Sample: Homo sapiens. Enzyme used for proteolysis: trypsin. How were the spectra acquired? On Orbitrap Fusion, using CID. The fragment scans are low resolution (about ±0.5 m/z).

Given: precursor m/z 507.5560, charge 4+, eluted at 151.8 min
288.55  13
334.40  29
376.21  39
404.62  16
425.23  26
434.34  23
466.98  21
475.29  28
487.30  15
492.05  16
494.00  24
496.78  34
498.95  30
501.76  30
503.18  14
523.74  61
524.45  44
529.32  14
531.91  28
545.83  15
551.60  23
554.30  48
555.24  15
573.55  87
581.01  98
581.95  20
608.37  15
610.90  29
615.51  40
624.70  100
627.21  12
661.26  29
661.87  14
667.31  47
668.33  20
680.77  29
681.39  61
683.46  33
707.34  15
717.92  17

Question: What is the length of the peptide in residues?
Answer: 13 amino acid residues.

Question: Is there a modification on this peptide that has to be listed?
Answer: Yes, modified as follows: a TMT 6/10/11-plex tag on the N-terminus and a TMT 6/10/11-plex tag on K2.

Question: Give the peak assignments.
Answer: 425.23 y3 +HLR, 554.30 y4 +E, 667.31 y5 +I, 334.40 y5++, 434.34 y7++ +SI, 492.05 y8++ +D, 466.98 b4++, 581.01 b6++ +ID, 624.70 b7++ +S, 681.39 b8++ +I, 503.18 p-H2O++++, 555.24 y4 iso1, 668.33 y5 iso1

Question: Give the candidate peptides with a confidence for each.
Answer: [TMT6plex]-FK[TMT6plex]PTIDSIIEHLR
Chance of being right: 99%
Next best: -

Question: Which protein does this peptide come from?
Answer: Heat shock 70 kDa protein 12A (HSPA12A, O43301), residues 452 to 464.

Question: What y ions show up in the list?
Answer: y3, y4, y5, y7 and y8.

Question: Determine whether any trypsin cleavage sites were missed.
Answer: The peptide contains none.

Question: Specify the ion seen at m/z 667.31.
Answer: m/z: 667.31 | Ion: y5 | Description: the last 5 residues (IEHLR), charge 1+